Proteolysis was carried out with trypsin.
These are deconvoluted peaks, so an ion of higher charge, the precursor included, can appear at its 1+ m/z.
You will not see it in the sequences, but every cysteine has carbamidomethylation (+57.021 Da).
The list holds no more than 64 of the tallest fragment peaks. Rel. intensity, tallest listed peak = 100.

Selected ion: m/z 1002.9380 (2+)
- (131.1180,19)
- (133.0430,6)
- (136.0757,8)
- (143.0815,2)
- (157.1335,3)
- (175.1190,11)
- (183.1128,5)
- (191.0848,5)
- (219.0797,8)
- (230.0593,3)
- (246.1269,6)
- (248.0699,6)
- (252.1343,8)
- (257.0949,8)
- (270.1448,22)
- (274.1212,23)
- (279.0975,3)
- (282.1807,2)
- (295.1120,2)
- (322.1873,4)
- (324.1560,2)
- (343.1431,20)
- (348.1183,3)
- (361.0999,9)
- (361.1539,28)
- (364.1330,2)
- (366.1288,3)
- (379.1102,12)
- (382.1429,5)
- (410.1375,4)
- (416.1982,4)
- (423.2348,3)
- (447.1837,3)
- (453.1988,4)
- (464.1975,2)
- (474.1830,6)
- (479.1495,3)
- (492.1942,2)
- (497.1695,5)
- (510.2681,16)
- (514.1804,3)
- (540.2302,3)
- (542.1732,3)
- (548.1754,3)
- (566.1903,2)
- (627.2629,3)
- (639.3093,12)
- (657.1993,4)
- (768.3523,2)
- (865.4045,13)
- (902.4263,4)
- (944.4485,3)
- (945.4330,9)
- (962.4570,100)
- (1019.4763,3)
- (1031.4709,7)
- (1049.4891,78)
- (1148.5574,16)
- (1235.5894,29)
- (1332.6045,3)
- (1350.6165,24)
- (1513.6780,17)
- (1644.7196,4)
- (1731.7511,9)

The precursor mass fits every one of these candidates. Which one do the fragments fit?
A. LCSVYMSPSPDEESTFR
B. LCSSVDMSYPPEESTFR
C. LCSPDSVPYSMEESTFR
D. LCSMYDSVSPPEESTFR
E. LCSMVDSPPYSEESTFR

It's D: LCSMYDSVSPPEESTFR.

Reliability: almost certain
Ions assigned:
y1 +R	175.1190
y2 +F	322.1873
y3 +T	423.2348
y4 +S	510.2681
y5 +E	639.3093
y6 +E	768.3523
y7 +P	865.4045
y8 +P	962.4570
y9 +S	1049.4891
y10 +V	1148.5574
y11 +S	1235.5894
y12 +D	1350.6165
y13 +Y	1513.6780
y14 +M	1644.7196
y15 +S	1731.7511
b2 +LC	274.1212
b3 +S	361.1539
b4 +M	492.1942
y8-H2O	944.4485
y8-NH3	945.4330
y9-H2O	1031.4709
y12-H2O	1332.6045
b3-H2O	343.1431
b4-H2O	474.1830
a2	246.1269
a4	464.1975
internal-SM-CO	191.0848
internal-SM	219.0797
internal-CS-H2O	230.0593
internal-CS	248.0699
internal-YD	279.0975
internal-MY	295.1120
internal-PPE	324.1560
internal-YDS-H2O	348.1183
internal-CSM-H2O	361.0999
internal-SMY-H2O	364.1330
internal-YDS	366.1288
internal-CSM	379.1102
internal-SMY	382.1429
internal-MYD	410.1375
internal-PPEE	453.1988
internal-SMYD	497.1695
internal-PPEES	540.2302
internal-CSMY	542.1732
immonium C(cam)	133.0430
immonium Y	136.0757